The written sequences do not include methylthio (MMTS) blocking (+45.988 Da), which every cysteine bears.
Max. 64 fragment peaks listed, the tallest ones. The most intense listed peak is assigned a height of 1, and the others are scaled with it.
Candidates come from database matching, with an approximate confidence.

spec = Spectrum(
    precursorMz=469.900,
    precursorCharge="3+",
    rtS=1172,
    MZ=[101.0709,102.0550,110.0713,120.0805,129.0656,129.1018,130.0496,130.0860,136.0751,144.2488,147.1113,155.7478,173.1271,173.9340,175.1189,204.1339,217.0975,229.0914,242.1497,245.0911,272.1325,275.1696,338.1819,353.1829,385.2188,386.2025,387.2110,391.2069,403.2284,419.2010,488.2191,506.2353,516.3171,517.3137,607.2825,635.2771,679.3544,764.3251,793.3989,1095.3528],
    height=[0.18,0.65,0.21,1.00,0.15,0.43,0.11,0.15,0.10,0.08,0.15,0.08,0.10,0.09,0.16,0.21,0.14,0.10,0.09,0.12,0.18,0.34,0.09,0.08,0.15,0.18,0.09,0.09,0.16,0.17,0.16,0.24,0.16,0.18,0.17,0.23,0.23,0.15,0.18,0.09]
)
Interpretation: RDFSEEQLQAGK
Match confidence: secure, 99%
Also possible: none in contention
Theoretical neutral mass: 1406.6790 Da | Matched intensity: 72% | Backbone bonds with an ion: 10 of 11 | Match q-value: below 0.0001 | Protein match: Transgelin (LOC103518515, A0A1S3DH29) | Order taken from the database: R1-D2
Explained peaks:
101.0709 → immonium Q
102.0550 → immonium E
120.0805 → immonium F
129.0656 → int AG
129.1018 → y1-18
130.0860 → y1-17
147.1113 → y1
204.1339 → y2
242.1497 → int QL
272.1325 → b2
275.1696 → y3
385.2188 → y4-18
386.2025 → y4-17
387.2110 → y7^2
391.2069 → a3
403.2284 → y4
419.2010 → b3
488.2191 → b4-18
506.2353 → b4
516.3171 → y5
607.2825 → a5
635.2771 → b5
764.3251 → b6

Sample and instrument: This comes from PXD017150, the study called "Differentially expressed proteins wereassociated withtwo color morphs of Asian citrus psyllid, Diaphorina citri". Taxonomy: Diaphorina citri. The study compares protein profiles of blue and non-blue (gray and yellow) color morphs of the Asian citrus psyllid, which differ in flight capacity and in how efficiently they transmit the Huanglongbing-associated bacterium. It also asks how infection with that bacterium changes the abundance of immunity-related proteins in each morph. Protein cleavage by trypsin. Acquired on Q Exactive.